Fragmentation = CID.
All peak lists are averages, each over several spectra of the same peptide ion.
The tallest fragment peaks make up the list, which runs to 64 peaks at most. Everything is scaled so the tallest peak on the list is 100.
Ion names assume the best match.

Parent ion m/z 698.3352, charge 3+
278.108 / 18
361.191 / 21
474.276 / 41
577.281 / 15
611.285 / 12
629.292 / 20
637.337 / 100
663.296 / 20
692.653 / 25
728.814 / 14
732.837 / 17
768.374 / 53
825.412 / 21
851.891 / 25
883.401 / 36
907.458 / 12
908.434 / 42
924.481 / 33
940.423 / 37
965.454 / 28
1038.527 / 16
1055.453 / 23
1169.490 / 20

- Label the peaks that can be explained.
  y4 = 637.34; y5 = 768.37; y15^2 = 908.43; y3 = 474.28; y7 = 940.42; y6 = 883.40; b8 = 924.48; y16^2 = 965.45; y14^2 = 851.89; precursor-NH3^3 = 692.65; y8 = 1055.45; b7 = 825.41; y2 = 361.19; y9 = 1169.49; b12^2 = 663.30; b5 = 629.29; b2 = 278.11; y12^2 = 732.84; b9 = 1038.53; b10^2 = 577.28; b13^2 = 728.81; b8-NH3 = 907.46; b5-H2O = 611.29

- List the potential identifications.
  1. YNITHPVVNDGDMYLWR: firm

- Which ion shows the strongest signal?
  The peak at m/z 637.337 is assigned to y4, which represents the last 4 residues (YLWR), charge 1+.

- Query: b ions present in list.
  b2, b5, b7, b8, b9, b10, b12 and b13.

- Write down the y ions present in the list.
  y2, y3, y4, y5, y6, y7, y8, y9, y12, y14, y15 and y16.

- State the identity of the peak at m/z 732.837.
  m/z: 732.837 | Ion: y12^2 | Description: the last 12 residues (PVVNDGDMYLWR), charge 2+